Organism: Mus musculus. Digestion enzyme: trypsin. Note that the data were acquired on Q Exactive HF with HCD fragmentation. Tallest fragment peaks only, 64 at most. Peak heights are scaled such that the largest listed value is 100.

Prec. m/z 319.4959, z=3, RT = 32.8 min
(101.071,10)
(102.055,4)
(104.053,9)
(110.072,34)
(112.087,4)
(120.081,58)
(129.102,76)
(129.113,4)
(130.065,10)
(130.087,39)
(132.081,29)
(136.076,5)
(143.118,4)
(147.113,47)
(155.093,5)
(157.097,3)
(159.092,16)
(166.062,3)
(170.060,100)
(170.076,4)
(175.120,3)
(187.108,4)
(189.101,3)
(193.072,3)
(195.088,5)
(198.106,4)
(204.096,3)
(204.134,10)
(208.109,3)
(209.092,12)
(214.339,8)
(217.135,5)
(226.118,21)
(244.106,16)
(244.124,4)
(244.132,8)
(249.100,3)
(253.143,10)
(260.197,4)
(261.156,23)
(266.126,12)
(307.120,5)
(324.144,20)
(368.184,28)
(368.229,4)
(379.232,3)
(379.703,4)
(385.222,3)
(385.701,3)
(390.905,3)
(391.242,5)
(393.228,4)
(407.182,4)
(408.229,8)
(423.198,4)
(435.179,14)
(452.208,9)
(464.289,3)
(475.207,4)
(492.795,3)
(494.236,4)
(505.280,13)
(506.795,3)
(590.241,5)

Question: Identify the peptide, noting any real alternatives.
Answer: {"WHQPFNK": 0.99}

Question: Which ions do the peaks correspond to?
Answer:
129.102	y1-H2O
120.081	imm. F
147.113	y1
130.087	y1-NH3
110.072	imm. H
261.156	y2
226.118	internal QP
324.144	b2
159.092	imm. W
435.179	b3-NH3
505.280	y4
266.126	b4-H2O^2
101.071	imm. Q
253.143	y4^2
452.208	b3
244.132	y2-NH3
408.229	y3
385.701	y6^2